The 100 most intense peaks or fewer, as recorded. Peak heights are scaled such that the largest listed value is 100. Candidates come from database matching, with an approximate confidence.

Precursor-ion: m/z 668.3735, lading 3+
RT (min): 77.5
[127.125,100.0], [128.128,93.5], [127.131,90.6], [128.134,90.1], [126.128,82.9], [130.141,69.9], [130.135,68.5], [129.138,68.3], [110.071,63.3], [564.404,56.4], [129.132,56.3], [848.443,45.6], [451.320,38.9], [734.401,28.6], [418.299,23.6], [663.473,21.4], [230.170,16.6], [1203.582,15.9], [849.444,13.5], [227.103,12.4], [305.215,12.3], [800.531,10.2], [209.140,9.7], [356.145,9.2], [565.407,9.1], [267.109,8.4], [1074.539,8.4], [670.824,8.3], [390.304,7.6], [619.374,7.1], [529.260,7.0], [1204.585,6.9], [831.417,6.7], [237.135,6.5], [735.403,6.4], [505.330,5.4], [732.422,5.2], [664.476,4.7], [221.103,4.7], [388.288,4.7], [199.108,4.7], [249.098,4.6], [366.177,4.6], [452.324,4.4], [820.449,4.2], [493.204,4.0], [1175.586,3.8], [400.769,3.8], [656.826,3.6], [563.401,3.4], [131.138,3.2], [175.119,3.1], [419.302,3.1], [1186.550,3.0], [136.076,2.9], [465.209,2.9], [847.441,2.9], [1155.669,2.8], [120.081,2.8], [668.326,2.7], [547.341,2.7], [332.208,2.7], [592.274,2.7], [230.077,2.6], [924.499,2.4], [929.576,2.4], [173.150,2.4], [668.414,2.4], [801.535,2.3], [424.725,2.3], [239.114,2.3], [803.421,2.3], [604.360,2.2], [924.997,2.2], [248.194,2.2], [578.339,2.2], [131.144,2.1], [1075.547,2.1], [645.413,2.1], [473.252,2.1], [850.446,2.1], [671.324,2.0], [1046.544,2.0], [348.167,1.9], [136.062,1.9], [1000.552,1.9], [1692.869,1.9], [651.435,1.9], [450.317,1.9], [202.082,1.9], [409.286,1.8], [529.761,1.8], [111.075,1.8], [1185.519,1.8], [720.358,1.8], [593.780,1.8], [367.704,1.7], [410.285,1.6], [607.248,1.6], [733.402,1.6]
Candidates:
1) (+304.21)-ISNDNPEEHVLK(+304.21): 99%
Modified residues: a TMTpro tag on the N-terminus and a TMTpro tag on K12
Error: +0.3 ppm
Share of listed intensity explained: 92%
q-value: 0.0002
Species: Homo sapiens
Neutral mass: 2002.099 Da
Order not shown by the fragments: P6-E7
Fragment assignments: imm. H (110.071), imm. H M+1 (111.075), reporter (126.128), reporter (127.125), reporter (127.131), reporter (128.128), reporter (128.134), reporter (129.132), reporter (129.138), reporter (130.135), reporter (130.141), reporter (131.138), reporter (131.144), int. PE-28 (199.108), int. SN (202.082), int. HV-28 (209.140), int. PE (227.103), int. ND (230.077), int. HV (237.135), int. EH-28 (239.114), int. EH-18 (249.098), int. EH (267.109), whole tag (305.215), int. EHV-18 (348.167), int. PEE (356.145), int. EHV (366.177), a1 (390.304), y4(2+) (400.769), b1 (418.299), b1 M+1 (419.302), y1 (451.320), y1 M+1 (452.324), int. PEEH (493.204), b2 (505.330), y2 (564.404), y2 M+1 (565.407), y7(2+) (578.339), int. PEEHV (592.274), b3 (619.374), y3 (663.473), y3 M+1 (664.476), b9(2+) (670.824), b9(2+) M+1 (671.324), b10(2+) (720.358), b4 (734.401), b4 M+1 (735.403), y4 (800.531), y4 M+1 (801.535), a5 (820.449), b5-17 (831.417), b5 (848.443), b5 M+1 (849.444), b5 M+2 (850.446), y5 (929.576), a7 (1046.544), b7 (1074.539), b7 M+1 (1075.547), y7 (1155.669), a8 (1175.586), b8-17 (1186.550), b8 (1203.582), b8 M+1 (1204.585)

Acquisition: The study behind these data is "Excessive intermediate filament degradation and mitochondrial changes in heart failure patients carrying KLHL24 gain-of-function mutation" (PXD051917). Derived from Homo sapiens. The peptides come from proteins digested with trypsin. Tandem mass spectra were obtained on Orbitrap Exploris 480 by means of HCD fragmentation.